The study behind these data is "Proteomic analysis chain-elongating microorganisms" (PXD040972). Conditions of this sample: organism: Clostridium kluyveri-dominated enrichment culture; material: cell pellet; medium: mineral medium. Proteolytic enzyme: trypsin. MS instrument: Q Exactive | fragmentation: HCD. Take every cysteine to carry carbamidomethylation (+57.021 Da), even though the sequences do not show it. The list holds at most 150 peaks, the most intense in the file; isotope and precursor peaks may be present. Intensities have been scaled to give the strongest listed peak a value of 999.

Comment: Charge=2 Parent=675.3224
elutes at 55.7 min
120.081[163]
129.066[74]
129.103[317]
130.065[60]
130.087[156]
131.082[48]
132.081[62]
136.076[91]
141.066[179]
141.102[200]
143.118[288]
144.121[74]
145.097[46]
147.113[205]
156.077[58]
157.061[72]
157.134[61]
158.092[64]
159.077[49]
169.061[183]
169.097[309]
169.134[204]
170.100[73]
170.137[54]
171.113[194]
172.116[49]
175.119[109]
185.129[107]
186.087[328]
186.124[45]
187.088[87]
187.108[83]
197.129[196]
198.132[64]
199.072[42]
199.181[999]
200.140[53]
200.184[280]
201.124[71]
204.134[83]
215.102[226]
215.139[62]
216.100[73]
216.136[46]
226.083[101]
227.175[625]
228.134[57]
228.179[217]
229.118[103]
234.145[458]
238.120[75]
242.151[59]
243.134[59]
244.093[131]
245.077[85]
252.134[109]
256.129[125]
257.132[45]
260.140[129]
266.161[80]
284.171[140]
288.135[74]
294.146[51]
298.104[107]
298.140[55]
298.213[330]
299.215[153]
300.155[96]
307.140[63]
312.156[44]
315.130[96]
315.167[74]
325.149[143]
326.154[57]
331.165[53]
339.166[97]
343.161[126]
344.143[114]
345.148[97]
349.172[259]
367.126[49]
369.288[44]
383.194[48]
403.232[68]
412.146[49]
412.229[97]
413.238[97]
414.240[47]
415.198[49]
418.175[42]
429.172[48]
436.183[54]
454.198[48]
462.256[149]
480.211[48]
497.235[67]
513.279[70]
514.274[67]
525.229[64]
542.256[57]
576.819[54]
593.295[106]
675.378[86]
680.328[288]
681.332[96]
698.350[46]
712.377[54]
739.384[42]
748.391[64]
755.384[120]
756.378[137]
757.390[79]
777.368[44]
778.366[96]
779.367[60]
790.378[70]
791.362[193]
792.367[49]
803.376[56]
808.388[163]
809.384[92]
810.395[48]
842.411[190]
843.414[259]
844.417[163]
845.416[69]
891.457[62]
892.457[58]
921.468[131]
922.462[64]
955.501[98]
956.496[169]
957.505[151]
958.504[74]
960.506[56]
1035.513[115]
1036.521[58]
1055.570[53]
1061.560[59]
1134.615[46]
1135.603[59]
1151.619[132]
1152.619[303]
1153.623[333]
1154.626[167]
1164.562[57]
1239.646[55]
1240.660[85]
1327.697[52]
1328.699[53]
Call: ANENLQSMIDSK
Confidence: confident
Modified residues: none
Matched intensity: 23%
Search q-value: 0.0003
Measured neutral mass: 1348.630 Da
Interpreted peaks:
mz,ion
129.103,y1-H2O
130.087,y1-NH3
147.113,y1
158.092,a2
169.061,b2-NH3
186.087,b2
216.136,y2-H2O
234.145,y2
298.104,b3-NH3
315.130,b3
331.165,y3-H2O
349.172,y3
412.146,b4-NH3
429.172,b4
462.256,y4
525.229,b5-NH3
542.256,b5
593.295,y5
680.328,y6
681.332,y6 M+1
790.378,y7-H2O
791.362,y7-NH3
792.367,y7-NH3 M+1
808.388,y7
921.468,y8
1035.513,y9
1036.521,y9 M+1
1164.562,y10